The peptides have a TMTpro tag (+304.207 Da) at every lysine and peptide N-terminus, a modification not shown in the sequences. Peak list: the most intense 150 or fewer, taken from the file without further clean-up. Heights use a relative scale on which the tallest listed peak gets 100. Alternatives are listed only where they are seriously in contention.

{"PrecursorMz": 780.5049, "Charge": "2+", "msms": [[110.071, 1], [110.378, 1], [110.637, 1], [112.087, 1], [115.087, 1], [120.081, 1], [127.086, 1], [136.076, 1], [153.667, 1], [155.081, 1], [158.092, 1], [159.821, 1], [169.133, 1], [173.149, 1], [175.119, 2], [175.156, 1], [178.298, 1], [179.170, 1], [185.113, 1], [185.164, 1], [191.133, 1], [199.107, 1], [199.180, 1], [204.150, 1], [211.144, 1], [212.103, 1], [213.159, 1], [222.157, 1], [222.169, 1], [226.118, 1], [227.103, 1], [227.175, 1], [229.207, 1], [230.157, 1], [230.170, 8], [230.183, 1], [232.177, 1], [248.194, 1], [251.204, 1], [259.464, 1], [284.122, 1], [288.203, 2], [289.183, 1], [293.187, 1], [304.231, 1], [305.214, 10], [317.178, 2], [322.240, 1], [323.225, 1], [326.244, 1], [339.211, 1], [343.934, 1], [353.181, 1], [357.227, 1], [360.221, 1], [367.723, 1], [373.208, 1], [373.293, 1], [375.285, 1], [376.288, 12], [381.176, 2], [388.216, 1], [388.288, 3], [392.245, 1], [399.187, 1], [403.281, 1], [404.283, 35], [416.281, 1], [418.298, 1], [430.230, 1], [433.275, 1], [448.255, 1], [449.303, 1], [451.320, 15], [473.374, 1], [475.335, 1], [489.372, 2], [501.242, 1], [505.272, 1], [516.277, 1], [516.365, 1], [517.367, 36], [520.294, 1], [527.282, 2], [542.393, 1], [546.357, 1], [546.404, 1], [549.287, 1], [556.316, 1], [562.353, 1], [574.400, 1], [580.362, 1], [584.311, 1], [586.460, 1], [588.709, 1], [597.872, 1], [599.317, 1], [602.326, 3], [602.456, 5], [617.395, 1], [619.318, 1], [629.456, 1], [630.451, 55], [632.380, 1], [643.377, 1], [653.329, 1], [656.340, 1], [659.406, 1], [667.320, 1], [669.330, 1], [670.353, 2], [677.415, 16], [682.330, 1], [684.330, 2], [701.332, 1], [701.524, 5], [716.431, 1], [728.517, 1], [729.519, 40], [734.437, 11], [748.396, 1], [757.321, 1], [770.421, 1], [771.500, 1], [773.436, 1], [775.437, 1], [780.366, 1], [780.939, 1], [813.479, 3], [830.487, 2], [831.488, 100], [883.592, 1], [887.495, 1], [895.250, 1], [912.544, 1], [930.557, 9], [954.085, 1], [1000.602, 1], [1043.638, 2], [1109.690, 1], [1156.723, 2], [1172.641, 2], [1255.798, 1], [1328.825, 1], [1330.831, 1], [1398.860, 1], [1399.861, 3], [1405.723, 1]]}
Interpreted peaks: 451.320 is y1 +K; 580.362 is y2 +E; 677.415 is y3 +P; 734.437 is y4 +G; 367.723 is y4++; 831.488 is y5 +P; 930.557 is y6 +V; 1043.638 is y7 +L; 1156.723 is y8 +L; 404.283 is b1 +V; 517.367 is b2 +L; 630.451 is b3 +L; 729.519 is b4 +V; 883.592 is b6 +PG; 1109.690 is b8 +PE; 562.353 is y2-H2O; 659.406 is y3-H2O; 716.431 is y4-H2O; 813.479 is y5-H2O; 912.544 is y6-H2O; 376.288 is a1; 489.372 is a2; 602.456 is a3; 701.524 is a4; 771.500 is parent-H2O++; 127.086 is internal PG-CO; 155.081 is internal PG; 185.164 is internal LV-CO; 199.107 is internal PE-CO; 199.180 is internal LL-CO; 213.159 is internal LV; 227.103 is internal PE; 227.175 is internal LL; 284.122 is internal GPE; 326.244 is internal LLV; 381.176 is internal PGPE; 305.214 is cleaved tag
Peptide candidates:
  VLLVPGPEK: 99%
Modifications: only the fixed ones
Mass error: +0.6 ppm
Share of listed intensity explained: 83%
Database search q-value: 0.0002
From protein: Synaptic vesicle membrane protein VAT-1 homolog (Vat1, Q62465)
Residues: 396-404
Organism: Mus musculus
Order not shown by the fragments: none

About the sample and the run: Sample: Mus musculus. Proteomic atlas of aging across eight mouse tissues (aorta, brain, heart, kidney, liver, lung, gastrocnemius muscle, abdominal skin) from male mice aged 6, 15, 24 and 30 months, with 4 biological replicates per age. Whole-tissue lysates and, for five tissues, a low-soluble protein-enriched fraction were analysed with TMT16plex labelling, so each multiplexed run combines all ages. Recorded for this sample: strain: C57BL/6J; genotype: wild type; mixed in run: ages 6, 15, 24 and 30 months. Digestion of the proteins employed trypsin. Instrument | Orbitrap Fusion Lumos.